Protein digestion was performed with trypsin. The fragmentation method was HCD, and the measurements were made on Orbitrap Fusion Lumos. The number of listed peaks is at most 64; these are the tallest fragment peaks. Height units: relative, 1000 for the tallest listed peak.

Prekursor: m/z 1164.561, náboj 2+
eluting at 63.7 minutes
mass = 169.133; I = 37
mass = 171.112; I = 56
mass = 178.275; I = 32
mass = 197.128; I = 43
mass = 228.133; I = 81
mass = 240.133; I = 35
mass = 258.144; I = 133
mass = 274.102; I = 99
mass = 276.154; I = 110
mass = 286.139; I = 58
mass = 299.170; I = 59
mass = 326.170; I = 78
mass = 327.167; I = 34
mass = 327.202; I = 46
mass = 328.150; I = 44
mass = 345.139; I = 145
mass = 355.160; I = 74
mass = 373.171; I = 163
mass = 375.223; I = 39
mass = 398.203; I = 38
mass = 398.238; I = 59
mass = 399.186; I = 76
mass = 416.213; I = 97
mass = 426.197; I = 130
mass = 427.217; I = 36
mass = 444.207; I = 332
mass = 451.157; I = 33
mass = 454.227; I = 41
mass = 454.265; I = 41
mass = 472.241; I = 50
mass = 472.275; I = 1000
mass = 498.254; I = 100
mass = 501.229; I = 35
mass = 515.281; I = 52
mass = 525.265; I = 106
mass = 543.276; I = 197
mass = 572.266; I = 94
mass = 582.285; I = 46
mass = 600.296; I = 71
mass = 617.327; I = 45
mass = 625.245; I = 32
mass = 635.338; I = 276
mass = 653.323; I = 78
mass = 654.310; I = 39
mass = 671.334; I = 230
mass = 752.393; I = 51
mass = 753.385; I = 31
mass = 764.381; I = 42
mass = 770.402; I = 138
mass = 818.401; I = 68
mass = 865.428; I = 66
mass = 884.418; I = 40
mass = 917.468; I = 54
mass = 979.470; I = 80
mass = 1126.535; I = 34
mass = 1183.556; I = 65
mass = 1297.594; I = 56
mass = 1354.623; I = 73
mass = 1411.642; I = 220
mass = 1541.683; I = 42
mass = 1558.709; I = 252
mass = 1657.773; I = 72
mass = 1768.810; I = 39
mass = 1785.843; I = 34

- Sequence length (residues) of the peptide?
  Residues: 22.

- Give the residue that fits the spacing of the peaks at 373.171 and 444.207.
  Gap 71.036: alanine (A), residue mass 71.037.

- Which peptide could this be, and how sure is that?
  VASDAVQVFGGNGFNTEYPVEK, 99%

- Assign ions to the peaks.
  int(PV-CO) 169.133
b2 171.112
int(PV) 197.128
int(VQ) 228.133
b3-H2O 240.133
b3 258.144
int(ASD) 274.102
y2 276.154
int(DAV) 286.139
int(AVQ) 299.170
int(PVE) 326.170
int(VQV) 327.202
int(NTE) 345.139
b4-H2O 355.160
b4 373.171
y3 375.223
int(AVQV) 398.238
a5 416.213
b5-H2O 426.197
b5 444.207
y4-H2O 454.265
y4 472.275
a6 515.281
b6-H2O 525.265
b6 543.276
y5-H2O 617.327
y5 635.338
b7-H2O 653.323
b7-NH3 654.310
b7 671.334
b8-H2O 752.393
y6 764.381
b8 770.402
y7 865.428
y16-H2O++ 884.418
b9 917.468
y8 979.470
y9 1126.535
y10 1183.556
y11 1297.594
y12 1354.623
y13 1411.642
y14-NH3 1541.683
y14 1558.709
y15 1657.773
y16-NH3 1768.810
y16 1785.843

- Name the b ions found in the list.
  b2, b3, b4, b5, b6, b7, b8 and b9.

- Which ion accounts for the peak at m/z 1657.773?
  Peak m/z 1657.773 -> y15: the last 15 residues (VFGGNGFNTEYPVEK), charge 1+.

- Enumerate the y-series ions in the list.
  y2, y3, y4, y5, y6, y7, y8, y9, y10, y11, y12, y13, y14, y15 and y16.

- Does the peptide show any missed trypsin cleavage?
  It has none.